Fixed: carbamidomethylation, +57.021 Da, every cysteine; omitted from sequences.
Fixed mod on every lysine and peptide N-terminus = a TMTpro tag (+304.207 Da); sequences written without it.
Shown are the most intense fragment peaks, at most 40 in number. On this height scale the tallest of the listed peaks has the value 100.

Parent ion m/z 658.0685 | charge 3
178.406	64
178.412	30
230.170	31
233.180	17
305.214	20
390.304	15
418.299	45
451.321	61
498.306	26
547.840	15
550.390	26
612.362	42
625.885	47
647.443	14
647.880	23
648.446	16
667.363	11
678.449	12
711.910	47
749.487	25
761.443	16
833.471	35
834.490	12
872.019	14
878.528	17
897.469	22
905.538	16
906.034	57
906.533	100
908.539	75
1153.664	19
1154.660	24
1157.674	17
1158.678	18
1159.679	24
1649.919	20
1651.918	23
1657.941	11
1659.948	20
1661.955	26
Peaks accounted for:
451.32,y1
550.39,y2
678.45,y3
749.49,y4
878.53,y5
498.31,b3^2
547.84,b4^2
612.36,b5^2
647.88,b6^2
711.91,b7^2
761.44,b8^2
305.21,whole tag
Top hit: KEEVEAQVK
Chance of being right: 0.99
Mods: only the fixed ones | Chemical formula: C69[13C]21H153N15[15N]6O26 | Calculated mass: 1971.1822 Da | Precursor error: +0.7 ppm | Bonds covered: 6 of 8 | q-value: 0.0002 | Precursor neutral mass: 1971.184 Da

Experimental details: Taxonomy: Homo sapiens. Recorded for this sample: strain: HCT116; material: cell lysate; extract: soluble fraction after 48-58 °C heat gradient; multiplexed treatments: water control, O-acetyl-ADP-ribose, ADP-ribose, nicotinamide, NAD, AMP (1 mM each). The peptides result from digestion with trypsin. Run on Orbitrap Fusion Lumos, fragmented with HCD.